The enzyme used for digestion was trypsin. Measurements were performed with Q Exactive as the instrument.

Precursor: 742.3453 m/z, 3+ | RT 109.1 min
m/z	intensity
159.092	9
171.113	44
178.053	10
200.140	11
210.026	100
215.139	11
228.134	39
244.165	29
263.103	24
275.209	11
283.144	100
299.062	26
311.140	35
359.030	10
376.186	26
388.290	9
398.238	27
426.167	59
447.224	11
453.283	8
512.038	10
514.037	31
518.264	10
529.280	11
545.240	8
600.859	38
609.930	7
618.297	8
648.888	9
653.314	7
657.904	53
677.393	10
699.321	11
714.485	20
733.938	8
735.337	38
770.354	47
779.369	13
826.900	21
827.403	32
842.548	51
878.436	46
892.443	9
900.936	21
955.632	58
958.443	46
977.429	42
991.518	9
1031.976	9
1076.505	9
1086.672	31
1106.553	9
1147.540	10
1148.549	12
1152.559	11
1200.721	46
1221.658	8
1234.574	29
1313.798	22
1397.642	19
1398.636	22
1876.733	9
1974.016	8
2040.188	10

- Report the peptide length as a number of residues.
  Residues: 19.

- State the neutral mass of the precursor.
  Mass (neutral) 2224.014 Da, computed as (m/z − 1.00728) × 3.

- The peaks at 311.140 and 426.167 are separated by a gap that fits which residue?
  A difference of 115.027 is observed; it matches aspartate (D), residue mass 115.027.

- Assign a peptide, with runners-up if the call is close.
  YFDFLAAYSAVNQGHC[Carbamidomethyl]HPK
Confidence: 99%

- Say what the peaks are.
  244.17: y2+, 735.34: y6+, 977.43: y8+, 1076.51: y9+, 1147.54: y10+, 1234.57: y11+, 1397.64: y12+, 699.32: y12++, 770.35: y14++, 826.90: y15++, 311.14: b2+, 426.17: b3+, 283.14: a2+, 376.19: internal-DFL, 447.22: internal-DFLA, 827.40: y15++ iso1, 1148.55: y10+ iso1, 1398.64: y12+ iso1
Looks chimeric with: AVINMLQVNILKK [z=2] - 171.11: b2+, 275.21: y2+, 388.29: y3+, 398.24: b4+, 529.28: b5+, 714.49: y6+, 842.55: y7+, 955.63: y8+, 1086.67: y9+, 1313.80: y11+